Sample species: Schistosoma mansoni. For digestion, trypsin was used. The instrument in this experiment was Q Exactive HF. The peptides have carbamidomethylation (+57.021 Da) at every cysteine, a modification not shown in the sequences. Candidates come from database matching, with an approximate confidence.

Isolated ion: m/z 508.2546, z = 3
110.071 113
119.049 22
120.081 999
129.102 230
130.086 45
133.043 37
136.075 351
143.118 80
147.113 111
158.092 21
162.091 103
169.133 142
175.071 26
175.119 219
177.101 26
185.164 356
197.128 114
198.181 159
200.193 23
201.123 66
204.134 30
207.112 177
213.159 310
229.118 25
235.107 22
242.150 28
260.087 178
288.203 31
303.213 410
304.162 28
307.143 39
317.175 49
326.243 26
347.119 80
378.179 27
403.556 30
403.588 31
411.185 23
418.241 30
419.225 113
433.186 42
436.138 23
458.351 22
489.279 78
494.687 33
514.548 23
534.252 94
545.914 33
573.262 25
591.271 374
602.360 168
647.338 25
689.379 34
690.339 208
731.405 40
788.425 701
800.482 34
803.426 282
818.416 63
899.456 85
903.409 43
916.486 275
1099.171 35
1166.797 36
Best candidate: FSSGDLQGELADKR
Estimated confidence: very strong, 99%
Elemental formula: C64H103N19O24; Monoisotopic mass: 1521.7423 Da; Precursor error: -0.2 ppm; Share of listed intensity explained: 47%; Bonds covered: 9 of 13; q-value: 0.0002; Protein: Putative synapsin (A0A3Q0KL50); Residues: 13-26; Species: Schistosoma mansoni
What each peak is:
110.071 113 ?
119.049 22 ?
120.081 999 immonium F
129.102 230 ?
130.086 45 ?
133.043 37 ?
136.075 351 ?
143.118 80 ?
147.113 111 ?
158.092 21 y1-NH3
162.091 103 ?
169.133 142 ?
175.071 26 internal SS
175.119 219 y1
177.101 26 ?
185.164 356 ?
197.128 114 ?
198.181 159 ?
200.193 23 ?
201.123 66 internal DL-CO
204.134 30 ?
207.112 177 a2
213.159 310 ?
229.118 25 internal DL
235.107 22 b2
242.150 28 internal LQ
260.087 178 internal SGD
288.203 31 ?
303.213 410 y2
304.162 28 ?
307.143 39 ?
317.175 49 ?
326.243 26 ?
347.119 80 internal SSGD
378.179 27 ?
403.556 30 ?
403.588 31 ?
411.185 23 ?
418.241 30 y3
419.225 113 ?
433.186 42 ?
436.138 23 ?
458.351 22 ?
489.279 78 y4
494.687 33 ?
514.548 23 ?
534.252 94 ?
545.914 33 ?
573.262 25 ?
591.271 374 ?
602.360 168 y5
647.338 25 ?
689.379 34 ?
690.339 208 ?
731.405 40 y6
788.425 701 y7
800.482 34 ?
803.426 282 ?
818.416 63 ?
899.456 85 y8-NH3
903.409 43 ?
916.486 275 y8
1099.171 35 ?
1166.797 36 ?